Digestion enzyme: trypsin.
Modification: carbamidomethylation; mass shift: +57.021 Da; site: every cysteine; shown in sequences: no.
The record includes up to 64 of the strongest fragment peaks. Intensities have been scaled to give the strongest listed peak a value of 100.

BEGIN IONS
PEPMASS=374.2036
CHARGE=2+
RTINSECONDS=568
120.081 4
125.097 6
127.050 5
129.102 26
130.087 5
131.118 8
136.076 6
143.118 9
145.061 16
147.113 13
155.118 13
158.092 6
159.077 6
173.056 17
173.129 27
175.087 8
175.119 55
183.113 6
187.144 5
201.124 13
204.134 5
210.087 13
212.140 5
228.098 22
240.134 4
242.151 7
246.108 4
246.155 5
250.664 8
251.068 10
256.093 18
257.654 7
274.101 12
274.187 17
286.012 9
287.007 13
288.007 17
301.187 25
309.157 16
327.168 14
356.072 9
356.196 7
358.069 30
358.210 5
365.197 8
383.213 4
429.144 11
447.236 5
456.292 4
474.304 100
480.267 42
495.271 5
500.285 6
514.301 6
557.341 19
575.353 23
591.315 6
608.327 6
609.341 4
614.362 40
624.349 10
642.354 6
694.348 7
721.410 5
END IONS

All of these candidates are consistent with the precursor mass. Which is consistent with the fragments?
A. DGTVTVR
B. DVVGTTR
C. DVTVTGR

A; DGTVTVR. The number of matched b and y ions is 6 for A, 1 for B and 1 for C.

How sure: 95%
Assignments: y_1 (175.119); y_2 (274.187); y_4 (474.304); y_5 (575.353); b_2 (173.056); b_3 (274.101); y_1-NH3 (158.092); y_3-NH3 (358.210); y_4-H2O (456.292); y_5-H2O (557.341); y_6-H2O (614.362); b_3-H2O (256.093); a_2 (145.061); a_3 (246.108); prec-H2O^2 (365.197); internal GT (159.077); internal TV-CO (173.129); internal TV-H2O (183.113); internal TV (201.124)